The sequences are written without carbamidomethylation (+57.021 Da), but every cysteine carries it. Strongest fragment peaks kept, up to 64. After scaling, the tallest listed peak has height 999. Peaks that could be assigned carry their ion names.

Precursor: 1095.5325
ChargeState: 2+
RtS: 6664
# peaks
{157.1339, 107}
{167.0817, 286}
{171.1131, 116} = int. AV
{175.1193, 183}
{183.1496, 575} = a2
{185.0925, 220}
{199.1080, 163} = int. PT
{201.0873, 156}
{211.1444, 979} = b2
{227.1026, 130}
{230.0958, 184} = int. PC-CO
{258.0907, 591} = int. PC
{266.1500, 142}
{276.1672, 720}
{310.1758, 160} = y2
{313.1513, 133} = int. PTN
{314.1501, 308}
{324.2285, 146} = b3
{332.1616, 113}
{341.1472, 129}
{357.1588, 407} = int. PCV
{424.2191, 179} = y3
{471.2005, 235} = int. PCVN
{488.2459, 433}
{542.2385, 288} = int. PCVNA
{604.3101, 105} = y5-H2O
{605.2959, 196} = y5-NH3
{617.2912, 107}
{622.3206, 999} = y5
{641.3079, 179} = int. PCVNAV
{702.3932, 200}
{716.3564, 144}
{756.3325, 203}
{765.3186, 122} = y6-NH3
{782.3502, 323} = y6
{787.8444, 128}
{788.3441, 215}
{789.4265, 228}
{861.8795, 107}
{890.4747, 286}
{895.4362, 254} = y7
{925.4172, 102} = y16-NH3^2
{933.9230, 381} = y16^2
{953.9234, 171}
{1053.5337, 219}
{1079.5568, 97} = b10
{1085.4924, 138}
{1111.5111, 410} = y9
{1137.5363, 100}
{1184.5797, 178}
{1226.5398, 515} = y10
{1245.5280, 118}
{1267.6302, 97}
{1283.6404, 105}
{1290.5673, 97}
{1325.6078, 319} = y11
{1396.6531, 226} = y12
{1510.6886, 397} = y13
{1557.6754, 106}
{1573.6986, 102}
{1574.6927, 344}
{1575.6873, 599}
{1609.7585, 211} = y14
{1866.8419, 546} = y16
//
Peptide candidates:
- IPIPCVNAVDSELCPTNYK (near certain)
PTMs: only the fixed ones; Elemental formula: C95H152N24O31S2; Mass error: +0.4 ppm; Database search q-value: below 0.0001; Residues whose order the peaks leave open: I1-P2, P4-C5, S11-E12, P15-T16, Y18-K19

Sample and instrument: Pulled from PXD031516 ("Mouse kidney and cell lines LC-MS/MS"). The sample was sourced from Mus musculus. Experimental condition: genotype: wild type. The protease used was trypsin. Fragmented by HCD.